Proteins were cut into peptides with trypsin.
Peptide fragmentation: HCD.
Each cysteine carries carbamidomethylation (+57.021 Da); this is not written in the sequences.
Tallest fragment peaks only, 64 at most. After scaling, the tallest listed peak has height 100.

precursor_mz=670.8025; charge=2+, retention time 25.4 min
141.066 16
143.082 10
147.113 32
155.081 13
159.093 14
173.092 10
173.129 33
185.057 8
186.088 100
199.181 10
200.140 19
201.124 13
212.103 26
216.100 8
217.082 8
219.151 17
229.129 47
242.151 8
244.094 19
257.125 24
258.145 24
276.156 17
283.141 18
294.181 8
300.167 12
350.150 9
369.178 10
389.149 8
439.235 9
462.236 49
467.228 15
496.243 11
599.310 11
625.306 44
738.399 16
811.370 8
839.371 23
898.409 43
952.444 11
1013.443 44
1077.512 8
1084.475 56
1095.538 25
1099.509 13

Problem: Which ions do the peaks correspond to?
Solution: 147.113 -> y1+, 276.156 -> y2+, 462.236 -> y3+, 625.306 -> y4+, 898.409 -> y6+, 1013.443 -> y7+, 1084.475 -> y8+, 186.088 -> b3+, 257.125 -> b4+, 258.145 -> y2-H2O+, 229.129 -> a4+, 143.082 -> int AA, 350.150 -> int YW, 389.149 -> int DCL, 159.093 -> imm W

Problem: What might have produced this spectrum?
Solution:
  AGGAADCLYWEK (confident)

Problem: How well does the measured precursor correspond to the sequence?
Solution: Calculated m/z 670.8006 implies an error of +2.8 ppm.

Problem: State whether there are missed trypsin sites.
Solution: The peptide contains none.

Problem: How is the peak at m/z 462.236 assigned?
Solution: m/z 462.236 is y3+: the last 3 residues (WEK), charge 1+.

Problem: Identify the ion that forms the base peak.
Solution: The ion at m/z 186.088 is b3+, corresponding to the first 3 residues (AGG), charge 1+.